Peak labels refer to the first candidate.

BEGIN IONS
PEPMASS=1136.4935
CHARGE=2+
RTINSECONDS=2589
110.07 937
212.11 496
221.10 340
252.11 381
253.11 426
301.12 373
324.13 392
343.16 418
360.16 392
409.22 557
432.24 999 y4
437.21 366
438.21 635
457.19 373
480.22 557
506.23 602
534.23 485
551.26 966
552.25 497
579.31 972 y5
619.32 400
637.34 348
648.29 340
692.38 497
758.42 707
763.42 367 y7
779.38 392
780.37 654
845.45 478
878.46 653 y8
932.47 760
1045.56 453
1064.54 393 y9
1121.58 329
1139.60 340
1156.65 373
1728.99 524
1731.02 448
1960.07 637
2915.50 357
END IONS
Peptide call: GSINM(+15.99)EGLDC(+57.02)DWDAIFGLDK, high, 90%
Modified residues: oxidation on M5 and carbamidomethylation on C10 | Elemental formula: C97H146N24O35S2 | Calculated mass: 2270.9824 Da | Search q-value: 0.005 | Measured neutral mass: 2270.972 Da | Order taken from the database: G1-D11, A14-I15, G17-K20

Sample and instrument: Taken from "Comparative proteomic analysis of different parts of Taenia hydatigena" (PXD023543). Sample species: Taenia hydatigena. Protease: trypsin. Acquisition instrument: TripleTOF 5600.